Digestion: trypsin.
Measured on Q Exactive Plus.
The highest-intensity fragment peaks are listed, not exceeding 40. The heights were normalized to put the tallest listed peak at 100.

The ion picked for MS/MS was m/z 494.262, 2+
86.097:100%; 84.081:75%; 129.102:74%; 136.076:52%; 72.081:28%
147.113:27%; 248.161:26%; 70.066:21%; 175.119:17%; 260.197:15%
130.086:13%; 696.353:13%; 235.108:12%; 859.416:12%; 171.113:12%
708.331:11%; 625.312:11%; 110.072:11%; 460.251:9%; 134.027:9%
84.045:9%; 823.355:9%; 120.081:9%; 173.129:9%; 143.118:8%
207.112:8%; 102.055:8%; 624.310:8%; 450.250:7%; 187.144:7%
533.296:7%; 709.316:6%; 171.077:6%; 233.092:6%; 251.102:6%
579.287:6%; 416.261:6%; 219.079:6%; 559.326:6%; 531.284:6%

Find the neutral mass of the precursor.
Multiplying (m/z − 1.00728) by 2 gives a neutral mass of 986.509 Da.

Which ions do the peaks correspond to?
y1 at 147.113 | y2 at 248.161 | y5 at 533.296 | y6 at 696.353 | y7 at 859.416 | y1-18 at 129.102 | y1-17 at 130.086 | immonium K-17 at 84.081 | immonium L/I at 86.097 | immonium Y at 136.076

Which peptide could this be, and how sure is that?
{"KYYGLDTK": "99%"}

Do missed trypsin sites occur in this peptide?
1 left uncut: after K1.

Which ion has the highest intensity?
At m/z 86.097 the ion is immonium L/I, which denotes the immonium ion of leucine or isoleucine.

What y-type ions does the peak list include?
y1, y2, y5, y6 and y7.

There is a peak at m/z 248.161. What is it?
The annotation at m/z 248.161 is y2, which stands for the last 2 residues (TK), charge 1+.